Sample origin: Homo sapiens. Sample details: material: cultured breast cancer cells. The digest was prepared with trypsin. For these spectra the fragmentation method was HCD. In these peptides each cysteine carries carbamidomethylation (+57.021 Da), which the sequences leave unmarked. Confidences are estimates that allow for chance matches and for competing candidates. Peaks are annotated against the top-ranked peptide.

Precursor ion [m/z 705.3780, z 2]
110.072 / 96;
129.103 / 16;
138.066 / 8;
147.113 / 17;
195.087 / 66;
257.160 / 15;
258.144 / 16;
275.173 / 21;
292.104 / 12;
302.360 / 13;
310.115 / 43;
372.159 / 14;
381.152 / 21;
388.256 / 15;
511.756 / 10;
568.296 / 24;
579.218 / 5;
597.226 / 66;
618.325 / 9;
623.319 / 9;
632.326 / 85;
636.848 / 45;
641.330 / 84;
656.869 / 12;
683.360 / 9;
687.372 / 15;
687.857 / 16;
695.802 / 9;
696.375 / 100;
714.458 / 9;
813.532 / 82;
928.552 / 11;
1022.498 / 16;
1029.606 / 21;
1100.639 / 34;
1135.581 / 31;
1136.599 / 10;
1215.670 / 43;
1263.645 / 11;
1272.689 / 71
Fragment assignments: 147.113 (y1) | 275.173 (y2) | 388.256 (y3) | 714.458 (y6) | 813.532 (y7) | 928.552 (y8) | 1029.606 (y9) | 1100.639 (y10) | 1215.670 (y11) | 1272.689 (y12) | 636.848 (y12 2+) | 195.087 (b2) | 310.115 (b3) | 381.152 (b4) | 597.226 (b6) | 1022.498 (b10) | 511.756 (b10 2+) | 1135.581 (b11) | 568.296 (b11 2+) | 1263.645 (b12) | 632.326 (b12 2+) | 129.103 (y1-H2O) | 257.160 (y2-H2O) | 258.144 (y2-NH3) | 292.104 (b3-H2O) | 579.218 (b6-H2O) | 623.319 (b12-H2O 2+) | 696.375 (precursor-H2O 2+) | 110.072 (immonium H)
Leading candidate: HGDATDVRGIIQK
Estimated probability: 99%
Chemical formula: C59H100N20O20
Precursor neutral mass: 1408.741 Da